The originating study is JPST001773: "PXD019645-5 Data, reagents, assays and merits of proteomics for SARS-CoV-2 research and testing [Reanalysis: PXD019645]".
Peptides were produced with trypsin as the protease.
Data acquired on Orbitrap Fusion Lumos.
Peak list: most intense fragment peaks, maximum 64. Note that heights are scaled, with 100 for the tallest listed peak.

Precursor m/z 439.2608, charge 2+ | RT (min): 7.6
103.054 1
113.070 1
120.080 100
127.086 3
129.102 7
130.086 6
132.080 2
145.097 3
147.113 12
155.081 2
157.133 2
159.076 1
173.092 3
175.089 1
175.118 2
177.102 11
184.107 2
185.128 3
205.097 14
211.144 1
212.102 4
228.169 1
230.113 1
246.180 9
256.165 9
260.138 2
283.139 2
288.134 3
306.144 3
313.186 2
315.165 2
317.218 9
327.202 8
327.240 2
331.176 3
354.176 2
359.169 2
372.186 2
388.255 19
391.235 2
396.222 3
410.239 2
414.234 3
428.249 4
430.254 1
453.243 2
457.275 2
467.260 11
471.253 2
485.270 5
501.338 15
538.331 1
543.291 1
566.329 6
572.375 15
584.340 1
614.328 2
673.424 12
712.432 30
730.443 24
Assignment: FGTAIAAVK [99%]
Modifications: none
Monoisotopic mass: 876.5069 Da
Error: +0.2 ppm
Bond coverage: 8 of 8
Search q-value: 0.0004
Order not fixed by the main ion series: none
Assignments: y(1) (147.113); y(2) (246.180); y(3) (317.218); y(4) (388.255); y(5) (501.338); y(6) (572.375); y(7) (673.424); y(8) (730.443); b(2) (205.097); b(3) (306.144); y(1)-H2O (129.102); y(1)-NH3 (130.086); y(2)-H2O (228.169); y(8)-H2O (712.432); b(3)-H2O (288.134); b(4)-H2O (359.169); b(6)-H2O (543.291); b(7)-H2O (614.328); a(2) (177.102); parent-H2O^2 (430.254); TA-CO internal (145.097); TA-H2O internal (155.081); AI-CO internal (157.133); GT internal (159.076); TA internal (173.092); AI internal (185.128); GTA-H2O internal (212.102); GTA internal (230.113); AIA internal (256.165); AIAA internal (327.202); immonium F (120.080)